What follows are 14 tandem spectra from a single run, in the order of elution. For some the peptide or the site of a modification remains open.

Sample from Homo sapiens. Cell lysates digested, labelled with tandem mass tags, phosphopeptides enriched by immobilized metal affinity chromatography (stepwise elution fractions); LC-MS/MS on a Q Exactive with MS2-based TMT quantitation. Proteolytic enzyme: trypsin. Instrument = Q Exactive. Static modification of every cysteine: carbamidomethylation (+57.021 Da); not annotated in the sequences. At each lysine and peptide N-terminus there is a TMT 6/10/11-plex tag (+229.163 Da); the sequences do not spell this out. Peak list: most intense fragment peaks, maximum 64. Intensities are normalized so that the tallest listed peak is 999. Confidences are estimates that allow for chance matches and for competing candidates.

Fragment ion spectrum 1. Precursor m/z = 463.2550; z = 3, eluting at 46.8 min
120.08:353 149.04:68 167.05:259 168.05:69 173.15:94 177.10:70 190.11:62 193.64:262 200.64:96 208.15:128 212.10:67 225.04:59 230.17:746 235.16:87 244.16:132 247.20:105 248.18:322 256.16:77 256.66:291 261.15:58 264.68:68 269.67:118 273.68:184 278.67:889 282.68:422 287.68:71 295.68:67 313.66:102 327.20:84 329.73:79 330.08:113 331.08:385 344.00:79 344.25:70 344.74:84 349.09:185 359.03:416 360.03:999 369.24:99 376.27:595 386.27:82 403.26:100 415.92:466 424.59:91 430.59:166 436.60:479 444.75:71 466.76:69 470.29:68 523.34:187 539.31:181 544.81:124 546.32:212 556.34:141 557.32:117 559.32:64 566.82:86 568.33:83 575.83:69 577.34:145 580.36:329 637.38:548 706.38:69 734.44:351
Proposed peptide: RTS[Phospho]PGGFK, probability 95%
Peak assignments:
120.08	immonium F
193.64	b1++
212.10	int PGG
235.16	b2-H2O++
244.16	b2++
278.67	b3-H3PO4++
327.20	b4-H3PO4++
376.27	y1
386.27	b1
430.59	precursor-H3PO4+++
470.29	b2-NH3
523.34	y2
556.34	b3-H3PO4
580.36	y3
637.38	y4
734.44	y5

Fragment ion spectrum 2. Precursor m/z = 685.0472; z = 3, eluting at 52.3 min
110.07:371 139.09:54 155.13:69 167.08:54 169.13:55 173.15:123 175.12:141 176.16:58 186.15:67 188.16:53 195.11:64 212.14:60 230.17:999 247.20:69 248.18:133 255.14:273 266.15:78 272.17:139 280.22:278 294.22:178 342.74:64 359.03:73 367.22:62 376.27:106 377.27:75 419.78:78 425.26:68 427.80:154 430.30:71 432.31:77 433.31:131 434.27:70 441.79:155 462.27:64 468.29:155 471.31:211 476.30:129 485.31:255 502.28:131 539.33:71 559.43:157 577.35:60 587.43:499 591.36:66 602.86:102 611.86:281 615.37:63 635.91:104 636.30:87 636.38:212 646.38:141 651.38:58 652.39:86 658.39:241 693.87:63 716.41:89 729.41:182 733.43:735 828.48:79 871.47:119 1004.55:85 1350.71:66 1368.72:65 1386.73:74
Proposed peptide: KPPTS[Phospho]PSSPPAPVPR, probability 50%; else KPPTSPSS[Phospho]PPAPVPR, probability 45%
Peak assignments (first sequence):
175.12	y1
230.17	cleaved tag
255.14	y2-NH3
266.15	int PPA
272.17	y2
294.22	b1++
342.74	b2++
367.22	y7++
441.79	b4++
462.27	int PPAPV
468.29	y4
476.30	b5-H3PO4++
539.33	y5
559.43	a1
587.43	b1
611.86	b8-H3PO4++
636.38	y6
652.39	precursor-H3PO4+++
716.41	y7-NH3
733.43	y7
1004.55	y10
1368.72	y14-H3PO4

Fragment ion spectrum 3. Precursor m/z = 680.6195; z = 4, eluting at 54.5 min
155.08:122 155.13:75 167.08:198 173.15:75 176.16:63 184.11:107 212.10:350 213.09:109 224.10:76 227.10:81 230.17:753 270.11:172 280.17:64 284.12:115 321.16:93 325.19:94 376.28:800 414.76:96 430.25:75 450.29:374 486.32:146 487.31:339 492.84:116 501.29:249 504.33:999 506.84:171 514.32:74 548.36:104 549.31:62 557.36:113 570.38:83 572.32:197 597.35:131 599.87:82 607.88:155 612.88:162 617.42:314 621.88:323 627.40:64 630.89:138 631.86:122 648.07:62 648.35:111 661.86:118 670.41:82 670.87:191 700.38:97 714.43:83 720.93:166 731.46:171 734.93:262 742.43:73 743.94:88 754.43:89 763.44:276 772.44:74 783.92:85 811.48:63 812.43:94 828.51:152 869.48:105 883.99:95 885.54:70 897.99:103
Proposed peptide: KRSS[Phospho]ITEPEGPNGPNIQK, probability 70%; else KRS[Phospho]SITEPEGPNGPNIQK, probability 20%
Peak assignments (first sequence):
155.08	int GP
184.11	int PN-CO
212.10	int PN
227.10	int EP
230.17	cleaved tag
284.12	int PEG
325.19	int PNI
376.28	y1
414.76	y5++
450.29	b4-H3PO4++
486.32	y2-H2O
487.31	y2-NH3
504.33	y2
506.84	b5-H3PO4++
557.36	b6-H3PO4++
597.35	b6-H2O++
617.42	y3
621.88	b7-H3PO4++
661.86	b7-H2O++
670.41	b8-H3PO4++
670.87	b7++
714.43	y4-NH3
731.46	y4
734.93	b9-H3PO4++
763.44	b10-H3PO4++
783.92	b9++
811.48	y5-NH3
812.43	b10++
828.51	y5
885.54	y6

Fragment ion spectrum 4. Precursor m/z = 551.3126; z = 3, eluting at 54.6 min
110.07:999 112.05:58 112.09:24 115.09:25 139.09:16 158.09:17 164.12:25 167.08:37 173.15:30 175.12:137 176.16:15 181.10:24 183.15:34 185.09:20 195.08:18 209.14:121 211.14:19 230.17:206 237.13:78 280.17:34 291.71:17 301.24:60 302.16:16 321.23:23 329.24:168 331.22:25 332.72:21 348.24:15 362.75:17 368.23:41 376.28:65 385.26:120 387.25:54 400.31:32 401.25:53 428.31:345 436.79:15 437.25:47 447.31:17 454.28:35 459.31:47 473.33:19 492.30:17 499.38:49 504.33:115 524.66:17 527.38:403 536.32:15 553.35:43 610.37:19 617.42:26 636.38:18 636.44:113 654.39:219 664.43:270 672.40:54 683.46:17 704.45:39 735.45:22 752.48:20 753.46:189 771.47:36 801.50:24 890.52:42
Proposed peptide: VVVHHVTVS[Phospho]PLR, probability 95%
Peak assignments:
110.07	immonium H
112.09	immonium R-NH3
158.09	y1-NH3
175.12	y1
183.15	int PL-CO
209.14	int VH-CO
211.14	int PL
230.17	cleaved tag
237.13	int VH
301.24	a1
329.24	b1
332.72	b4++
368.23	y3-NH3
385.26	y3
400.31	a2
401.25	b5++
428.31	b2
437.25	int HVTV
454.28	y4-H3PO4
492.30	b7-H2O++
499.38	a3
527.38	b3
553.35	y5-H3PO4
636.44	a4
654.39	y6-H3PO4
664.43	b4
753.46	y7-H3PO4
890.52	y8-H3PO4

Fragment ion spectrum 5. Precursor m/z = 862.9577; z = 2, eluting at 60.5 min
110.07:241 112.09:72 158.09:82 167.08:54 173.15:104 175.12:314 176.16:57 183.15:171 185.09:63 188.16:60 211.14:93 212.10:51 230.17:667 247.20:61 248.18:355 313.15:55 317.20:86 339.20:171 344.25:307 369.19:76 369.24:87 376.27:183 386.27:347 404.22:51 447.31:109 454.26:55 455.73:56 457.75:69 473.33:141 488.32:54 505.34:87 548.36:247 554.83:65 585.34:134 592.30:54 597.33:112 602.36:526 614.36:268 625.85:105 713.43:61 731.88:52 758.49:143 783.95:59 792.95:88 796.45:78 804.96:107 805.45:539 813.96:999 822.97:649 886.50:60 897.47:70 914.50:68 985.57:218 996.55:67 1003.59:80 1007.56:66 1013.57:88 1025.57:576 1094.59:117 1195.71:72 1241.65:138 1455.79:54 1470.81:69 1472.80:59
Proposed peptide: RFS[Phospho]PSQVPIQTR, probability 99%
Peak assignments:
112.09	immonium R-NH3
158.09	y1-NH3
175.12	y1
230.17	cleaved tag
313.15	int PSQ
339.20	int PIQ
386.27	b1
404.22	y3
457.75	b6-H3PO4++
505.34	a2
597.33	y5-NH3
602.36	b3-H3PO4
614.36	y5
713.43	y6
813.96	precursor-H3PO4++
914.50	b6-H3PO4
1007.56	y9-H2O
1013.57	b7-H3PO4
1025.57	y9
1094.59	y10-H3PO4
1241.65	y11-H3PO4

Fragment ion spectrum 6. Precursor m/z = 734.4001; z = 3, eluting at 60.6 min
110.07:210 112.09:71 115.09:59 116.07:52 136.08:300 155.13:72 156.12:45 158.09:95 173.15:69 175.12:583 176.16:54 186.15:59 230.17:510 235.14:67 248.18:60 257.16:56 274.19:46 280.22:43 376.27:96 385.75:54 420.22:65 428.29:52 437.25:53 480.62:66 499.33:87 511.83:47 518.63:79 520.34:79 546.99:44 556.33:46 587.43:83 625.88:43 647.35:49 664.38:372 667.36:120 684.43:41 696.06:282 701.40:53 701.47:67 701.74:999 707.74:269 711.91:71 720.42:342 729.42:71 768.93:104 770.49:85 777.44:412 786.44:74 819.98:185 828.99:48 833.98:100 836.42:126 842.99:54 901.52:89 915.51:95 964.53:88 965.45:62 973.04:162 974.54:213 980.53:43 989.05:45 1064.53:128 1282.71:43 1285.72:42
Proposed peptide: KNS[Phospho]LRVEGDNIYVR, probability 99%
Peak assignments:
112.09	immonium R-NH3
136.08	immonium Y
158.09	y1-NH3
175.12	y1
230.17	cleaved tag
257.16	y2-NH3
274.19	y2
385.75	b3-H3PO4++
420.22	y3-NH3
437.25	y3
520.34	b5-H3PO4++
587.43	b1
647.35	y5-NH3
664.38	y5
667.36	y11++
701.47	b2
701.74	precursor-H3PO4+++
720.42	b9-H3PO4++
770.49	b3-H3PO4
777.44	b10-H3PO4++
833.98	b11-H3PO4++
836.42	y7
915.51	b12-H3PO4++
964.53	b4-NH3
1064.53	y9

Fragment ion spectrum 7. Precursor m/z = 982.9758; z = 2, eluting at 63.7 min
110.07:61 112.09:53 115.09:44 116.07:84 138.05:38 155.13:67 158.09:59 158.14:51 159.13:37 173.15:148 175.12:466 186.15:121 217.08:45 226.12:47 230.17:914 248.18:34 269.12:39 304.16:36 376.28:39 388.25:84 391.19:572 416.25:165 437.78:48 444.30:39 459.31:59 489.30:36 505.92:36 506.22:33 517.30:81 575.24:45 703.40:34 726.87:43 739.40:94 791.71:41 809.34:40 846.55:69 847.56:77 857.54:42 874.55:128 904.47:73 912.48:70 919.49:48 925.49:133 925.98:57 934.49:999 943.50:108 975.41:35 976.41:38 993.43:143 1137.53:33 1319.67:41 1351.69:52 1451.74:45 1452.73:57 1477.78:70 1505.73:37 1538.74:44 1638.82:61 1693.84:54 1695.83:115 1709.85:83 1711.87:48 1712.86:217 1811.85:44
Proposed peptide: WTKPSSFS[Phospho]DSER, probability 85%; else WTKPSS[Phospho]FSDSER, probability 10%
Peak assignments (first sequence):
112.09	immonium R-NH3
158.09	y1-NH3
175.12	y1
230.17	cleaved tag
304.16	y2
388.25	a1
391.19	y3
416.25	b1
489.30	a2
506.22	y4
517.30	b2
575.24	y5-H3PO4
809.34	y7-H3PO4
846.55	a3
874.55	b3
993.43	y9-H3PO4
1451.74	y11-H3PO4
1452.73	y11-H3PO4 13C

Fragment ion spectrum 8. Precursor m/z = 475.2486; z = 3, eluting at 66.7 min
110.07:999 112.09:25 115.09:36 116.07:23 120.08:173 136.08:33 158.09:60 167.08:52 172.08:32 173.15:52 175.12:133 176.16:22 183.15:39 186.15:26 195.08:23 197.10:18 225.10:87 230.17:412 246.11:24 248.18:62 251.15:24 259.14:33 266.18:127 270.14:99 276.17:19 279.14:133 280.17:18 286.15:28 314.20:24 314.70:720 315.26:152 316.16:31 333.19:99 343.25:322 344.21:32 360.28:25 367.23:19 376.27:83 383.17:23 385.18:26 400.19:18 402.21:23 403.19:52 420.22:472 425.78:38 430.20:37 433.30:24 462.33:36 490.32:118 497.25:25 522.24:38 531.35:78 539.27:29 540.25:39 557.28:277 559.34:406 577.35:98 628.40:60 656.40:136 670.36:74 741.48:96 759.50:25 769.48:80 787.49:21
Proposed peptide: LFS[Phospho]PLHSGTR, probability 99%
Peak assignments:
110.07	immonium H
112.09	immonium R-NH3
120.08	immonium F
158.09	y1-NH3
175.12	y1
197.10	int HS-CO
225.10	int HS
230.17	cleaved tag
246.11	int SGT
251.15	int LH
259.14	y2-NH3
270.14	y5-H2O++
276.17	y2
279.14	y5++
315.26	a1
316.16	y3-NH3
333.19	y3
343.25	b1
383.17	int HSGT
402.21	y4-H2O
403.19	y4-NH3
420.22	y4
462.33	a2
490.32	b2
539.27	y5-H2O
540.25	y5-NH3
557.28	y5
559.34	b3-H3PO4
656.40	b4-H3PO4
670.36	y6
769.48	b5-H3PO4

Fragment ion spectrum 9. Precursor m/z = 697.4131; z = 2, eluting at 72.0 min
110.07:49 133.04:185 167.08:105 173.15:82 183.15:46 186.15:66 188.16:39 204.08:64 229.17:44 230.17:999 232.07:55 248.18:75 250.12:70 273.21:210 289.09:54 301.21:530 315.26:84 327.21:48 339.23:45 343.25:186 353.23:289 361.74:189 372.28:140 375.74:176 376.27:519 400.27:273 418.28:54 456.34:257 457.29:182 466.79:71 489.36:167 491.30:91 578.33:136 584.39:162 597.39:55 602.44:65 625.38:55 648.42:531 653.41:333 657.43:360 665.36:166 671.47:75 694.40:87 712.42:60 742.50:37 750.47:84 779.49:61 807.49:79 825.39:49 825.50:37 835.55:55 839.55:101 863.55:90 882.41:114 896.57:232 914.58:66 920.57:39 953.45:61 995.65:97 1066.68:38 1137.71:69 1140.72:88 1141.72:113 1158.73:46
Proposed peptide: AVGPAS[Phospho]ILK, probability 99%
Peak assignments:
230.17	cleaved tag
273.21	a1
301.21	b1
372.28	a2
376.27	y1
400.27	b2
457.29	b3
489.36	y2
597.39	a5
602.44	y3
625.38	b5
648.42	precursor-H3PO4++
671.47	y4-H3PO4
694.40	b6-H3PO4
742.50	y5-H3PO4
807.49	b7-H3PO4
839.55	y6-H3PO4
896.57	y7-H3PO4
920.57	b8-H3PO4
995.65	y8-H3PO4

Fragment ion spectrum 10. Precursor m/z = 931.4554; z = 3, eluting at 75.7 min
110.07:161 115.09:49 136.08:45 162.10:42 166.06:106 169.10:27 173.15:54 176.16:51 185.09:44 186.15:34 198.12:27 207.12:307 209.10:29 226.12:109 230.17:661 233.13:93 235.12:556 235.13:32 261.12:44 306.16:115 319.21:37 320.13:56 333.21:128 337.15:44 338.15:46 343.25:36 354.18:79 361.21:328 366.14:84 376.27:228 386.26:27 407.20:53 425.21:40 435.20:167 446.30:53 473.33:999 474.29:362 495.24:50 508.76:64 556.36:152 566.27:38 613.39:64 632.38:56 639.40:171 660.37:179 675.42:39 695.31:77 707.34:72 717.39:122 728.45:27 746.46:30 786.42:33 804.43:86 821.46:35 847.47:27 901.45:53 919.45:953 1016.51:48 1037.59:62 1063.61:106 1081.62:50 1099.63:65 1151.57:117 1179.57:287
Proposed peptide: MLWGSDPYPHAEPQQATT[Phospho]PK, probability 95%
Peak assignments:
110.07	immonium H
136.08	immonium Y
198.12	int PQ-CO
207.12	int PH-CO
209.10	int HA
226.12	int PQ
230.17	cleaved tag
233.13	int PY-CO
235.12	int PH
261.12	int PY
306.16	int PHA
320.13	int HAE-H2O
333.21	a1
338.15	int HAE
354.18	int PQQ
361.21	b1
376.27	y1
425.21	int PQQA
435.20	int PHAE
446.30	a2
473.33	y2
474.29	b2
495.24	int PYPH
556.36	y3-H3PO4
566.27	int PYPHA
632.38	a3
660.37	b3
695.31	int PYPHAE
707.34	b10++
717.39	b4
728.45	y5-H3PO4
786.42	b5-H2O
804.43	b5
901.45	b6-H2O
919.45	b6
1016.51	b7
1081.62	y8-H3PO4
1151.57	a8
1179.57	b8

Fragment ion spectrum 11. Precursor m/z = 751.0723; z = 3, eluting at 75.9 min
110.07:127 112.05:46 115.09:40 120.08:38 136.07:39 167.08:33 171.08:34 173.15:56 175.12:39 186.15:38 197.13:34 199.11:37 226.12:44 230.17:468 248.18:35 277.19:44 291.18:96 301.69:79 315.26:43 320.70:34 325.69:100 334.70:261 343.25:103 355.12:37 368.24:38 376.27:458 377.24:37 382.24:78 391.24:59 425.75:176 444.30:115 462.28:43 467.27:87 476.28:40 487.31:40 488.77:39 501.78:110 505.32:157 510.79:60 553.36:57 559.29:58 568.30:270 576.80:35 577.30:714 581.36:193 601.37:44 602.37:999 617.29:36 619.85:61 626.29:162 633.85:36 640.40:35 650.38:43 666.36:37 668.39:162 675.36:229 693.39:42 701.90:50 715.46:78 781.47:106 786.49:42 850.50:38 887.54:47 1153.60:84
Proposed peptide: LTHSLS[Phospho]TSDITAIPEK, probability 95%
Peak assignments:
110.07	immonium H
230.17	cleaved tag
291.18	b3++
301.69	y3++
315.26	a1
325.69	b4-H2O++
334.70	b4++
343.25	b1
376.27	y1
382.24	b5-H2O++
391.24	b5++
425.75	b6-H3PO4++
444.30	b2
476.28	b7-H3PO4++
487.31	y2-H2O
505.32	y2
553.36	a3
577.30	b9-H3PO4++
581.36	b3
602.37	y3
617.29	b9-H2O++
626.29	b9++
633.85	b10-H3PO4++
640.40	a4
650.38	b4-H2O
668.39	b4
715.46	y4
781.47	b5
786.49	y5
850.50	b6-H3PO4
887.54	y6
1153.60	b9-H3PO4

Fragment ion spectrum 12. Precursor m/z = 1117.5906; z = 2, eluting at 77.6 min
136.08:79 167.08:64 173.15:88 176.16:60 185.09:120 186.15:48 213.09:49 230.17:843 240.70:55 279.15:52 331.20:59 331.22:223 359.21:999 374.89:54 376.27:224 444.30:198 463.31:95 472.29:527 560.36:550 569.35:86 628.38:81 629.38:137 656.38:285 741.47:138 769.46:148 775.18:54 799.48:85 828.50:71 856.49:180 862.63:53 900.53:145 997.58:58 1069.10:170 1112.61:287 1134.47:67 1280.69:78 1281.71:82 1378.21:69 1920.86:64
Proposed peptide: ELPSLSPAPDTGLS[Phospho]PSK, probability 99%
Peak assignments:
167.08	int PS-H2O
185.09	int PS
213.09	int PD
230.17	cleaved tag
331.22	a1
359.21	b1
376.27	y1
444.30	a2
463.31	y2
472.29	b2
560.36	y3
569.35	b3
628.38	a4
629.38	y4-H3PO4
656.38	b4
741.47	a5
769.46	b5
799.48	y6-H3PO4
828.50	a6
856.49	b6
900.53	y7-H3PO4
1112.61	y9-H3PO4
1280.69	y11-H3PO4

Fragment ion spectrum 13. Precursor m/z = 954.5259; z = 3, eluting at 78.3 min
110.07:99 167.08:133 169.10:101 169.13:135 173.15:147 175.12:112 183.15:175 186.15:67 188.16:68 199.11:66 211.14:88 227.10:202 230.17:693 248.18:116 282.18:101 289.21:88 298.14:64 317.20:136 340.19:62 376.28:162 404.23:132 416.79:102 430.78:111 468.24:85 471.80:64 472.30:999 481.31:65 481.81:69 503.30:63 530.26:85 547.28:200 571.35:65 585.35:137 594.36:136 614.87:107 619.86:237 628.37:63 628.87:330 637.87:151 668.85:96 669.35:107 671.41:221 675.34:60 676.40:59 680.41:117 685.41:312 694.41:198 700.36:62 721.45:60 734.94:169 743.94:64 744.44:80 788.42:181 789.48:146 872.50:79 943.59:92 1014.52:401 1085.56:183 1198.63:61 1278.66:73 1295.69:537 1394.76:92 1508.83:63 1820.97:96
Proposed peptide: SSVKT[Phospho]PESIVPIAPELQPSTSR, probability 90%
Peak assignments:
169.10	int AP
175.12	y1
183.15	int PI-CO
199.11	int PE-CO
211.14	int PI
227.10	int PE
230.17	cleaved tag
282.18	int PIA
289.21	a1
298.14	int APE
317.20	b1
340.19	int PEL
404.23	b2
430.78	b4++
468.24	int PELQ
472.30	b5-H3PO4++
503.30	b3
530.26	y5-NH3
547.28	y5
585.35	b7-H3PO4++
628.87	b8-H3PO4++
668.85	b8-H2O++
669.35	b8-H2O++ 13C
675.34	y6
685.41	b9-H3PO4++
734.94	b10-H3PO4++
788.42	y7
943.59	b5-H3PO4
1014.52	y9
1085.56	y10
1198.63	y11
1278.66	y12-NH3
1295.69	y12
1394.76	y13
1820.97	y17

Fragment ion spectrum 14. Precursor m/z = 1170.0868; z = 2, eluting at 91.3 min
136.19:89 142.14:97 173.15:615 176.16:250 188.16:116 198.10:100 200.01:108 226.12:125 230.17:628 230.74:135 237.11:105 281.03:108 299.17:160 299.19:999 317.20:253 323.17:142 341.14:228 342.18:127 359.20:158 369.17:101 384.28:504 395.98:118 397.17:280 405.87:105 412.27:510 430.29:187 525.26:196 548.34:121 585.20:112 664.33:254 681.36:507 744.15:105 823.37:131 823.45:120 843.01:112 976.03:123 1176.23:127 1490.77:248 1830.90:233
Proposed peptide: S[Phospho]LPAGDALYLSFNPPQPSR, probability 90%
Peak assignments:
226.12	int PAG
230.17	cleaved tag
323.17	int PPQ
341.14	int PAGD
342.18	y3-NH3
359.20	y3
369.17	a1
397.17	b1
412.27	b2-H3PO4
525.26	int PAGDAL
664.33	y6-NH3
681.36	y6
823.45	b7-H3PO4